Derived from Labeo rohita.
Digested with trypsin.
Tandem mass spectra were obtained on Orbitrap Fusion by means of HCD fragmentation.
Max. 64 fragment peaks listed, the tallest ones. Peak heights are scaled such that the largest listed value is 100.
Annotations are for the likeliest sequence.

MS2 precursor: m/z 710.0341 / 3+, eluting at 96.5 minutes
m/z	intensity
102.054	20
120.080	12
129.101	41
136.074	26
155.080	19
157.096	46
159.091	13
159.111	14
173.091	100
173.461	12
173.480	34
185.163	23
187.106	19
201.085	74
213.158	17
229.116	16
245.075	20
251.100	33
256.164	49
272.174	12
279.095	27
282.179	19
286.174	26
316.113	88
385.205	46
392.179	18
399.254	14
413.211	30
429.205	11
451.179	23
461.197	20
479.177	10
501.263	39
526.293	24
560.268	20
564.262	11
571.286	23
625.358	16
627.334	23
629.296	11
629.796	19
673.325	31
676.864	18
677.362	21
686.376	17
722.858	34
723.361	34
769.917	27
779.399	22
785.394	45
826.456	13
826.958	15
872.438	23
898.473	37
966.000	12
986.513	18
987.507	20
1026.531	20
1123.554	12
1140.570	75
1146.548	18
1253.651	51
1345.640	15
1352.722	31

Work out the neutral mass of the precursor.
Subtract 1.00728 from the m/z and multiply the result by 3: 2127.080 Da.

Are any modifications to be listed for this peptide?
Yes. To be listed: carbamylation on the N-terminus and carbamidomethylation on C9.

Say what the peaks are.
* 501.263 = y_5
* 686.376 = y_7 +GK
* 986.513 = y_11
* 1146.548 = y_12 +C[Carbamidomethyl]
* 1345.640 = y_14 +AQ
* 673.325 = y_14++
* 722.858 = y_15++ +V
* 779.399 = y_16++ +I
* 872.438 = y_17++ +W
* 157.096 = b_1 +[Carbamyl]-L
* 256.164 = b_2 +V
* 385.205 = b_3 +E
* 571.286 = b_4 +W
* 187.106 = y_2-NH3
* 629.296 = y_13-NH3++
* 129.101 = a_1
* 102.054 = imm E
* 159.091 = imm W
* 723.361 = y_15++ M+1

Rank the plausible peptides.
[Carbamyl]-LVEWIVAQC[Carbamidomethyl]GSGVGKPEAGK
Est. probability: 0.85
Close rivals: none